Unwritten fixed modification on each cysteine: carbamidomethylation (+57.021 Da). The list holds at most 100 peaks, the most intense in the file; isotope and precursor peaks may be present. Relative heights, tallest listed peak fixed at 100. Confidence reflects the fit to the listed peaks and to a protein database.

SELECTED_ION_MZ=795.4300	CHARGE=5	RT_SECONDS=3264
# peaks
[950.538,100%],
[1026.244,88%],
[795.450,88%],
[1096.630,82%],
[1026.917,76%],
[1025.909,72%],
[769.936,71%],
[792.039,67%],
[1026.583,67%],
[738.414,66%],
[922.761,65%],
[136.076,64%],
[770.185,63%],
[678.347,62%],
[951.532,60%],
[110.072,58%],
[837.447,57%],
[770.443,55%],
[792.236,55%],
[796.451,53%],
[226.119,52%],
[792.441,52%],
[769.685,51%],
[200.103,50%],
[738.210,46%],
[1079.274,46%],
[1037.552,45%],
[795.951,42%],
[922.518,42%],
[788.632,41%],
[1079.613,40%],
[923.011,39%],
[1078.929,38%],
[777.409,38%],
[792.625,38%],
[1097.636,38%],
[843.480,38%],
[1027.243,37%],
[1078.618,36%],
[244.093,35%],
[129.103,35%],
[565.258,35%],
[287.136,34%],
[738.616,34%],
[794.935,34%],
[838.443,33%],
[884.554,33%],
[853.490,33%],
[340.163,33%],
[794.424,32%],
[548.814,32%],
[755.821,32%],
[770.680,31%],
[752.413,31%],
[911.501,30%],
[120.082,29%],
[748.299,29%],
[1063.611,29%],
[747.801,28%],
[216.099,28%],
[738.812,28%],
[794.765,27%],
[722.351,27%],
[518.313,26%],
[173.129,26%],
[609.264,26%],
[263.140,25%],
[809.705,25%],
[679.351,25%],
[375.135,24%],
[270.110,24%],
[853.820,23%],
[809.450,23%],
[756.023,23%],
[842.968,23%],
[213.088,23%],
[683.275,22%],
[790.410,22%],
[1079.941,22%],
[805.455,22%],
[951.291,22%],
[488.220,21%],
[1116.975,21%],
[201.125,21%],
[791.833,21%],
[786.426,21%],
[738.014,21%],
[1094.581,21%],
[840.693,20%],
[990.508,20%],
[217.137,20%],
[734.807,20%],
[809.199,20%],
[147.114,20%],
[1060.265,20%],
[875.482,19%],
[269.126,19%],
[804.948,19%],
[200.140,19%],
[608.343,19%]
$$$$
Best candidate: QASPQN(deam)LGTPGLLHPQTSPLLHSLVGQHILSVQQFTK
Chance of being right: 30%
Could also be: QASPQNLGTPGLLHPQTSPLLHSLVGQHILSVQQFTK as its M+1 isotope (confidence 25%); QASPQNLGTPGLLHPQ(deam)TSPLLHSLVGQHILSVQQFTK (confidence 15%); QASPQ(deam)NLGTPGLLHPQTSPLLHSLVGQHILSVQQFTK (confidence 15%)
Taxon: Homo sapiens; Precursor neutral mass: 3972.114 Da
Marked peaks (best match): y8 (950.538), y28³⁺ isotope (1026.244), y28³⁺ 3rd isotope (1026.917), y28³⁺ (1025.909), precursor-NH3⁵⁺ (792.039), y28³⁺ 2nd isotope (1026.583), y34⁵⁺ isotope (738.414), immonium H (110.072), y7 (837.447), precursor-NH3⁵⁺ isotope (792.236), precursor-NH3⁵⁺ 2nd isotope (792.441), b2 (200.103), y34⁵⁺ (738.210), y30³⁺ (1078.618), y1-H2O (129.103), b3 (287.136), y34⁵⁺ 2nd isotope (738.616), y23³⁺ (853.490), y16²⁺ (911.501), immonium F (120.082), y9 (1063.611), y34⁵⁺ 3rd isotope (738.812), b7-H2O (722.351), int(PGLLH) (518.313), b6-H2O (609.264), b3-NH3 (270.110), y23³⁺ isotope (853.820), y15²⁺ (842.968), precursor-H2O⁵⁺ (791.833), y1 (147.114), b3-H2O (269.126)

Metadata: Sample from Homo sapiens. The protein sample was treated with trypsin for digestion. Ions fragmented via HCD.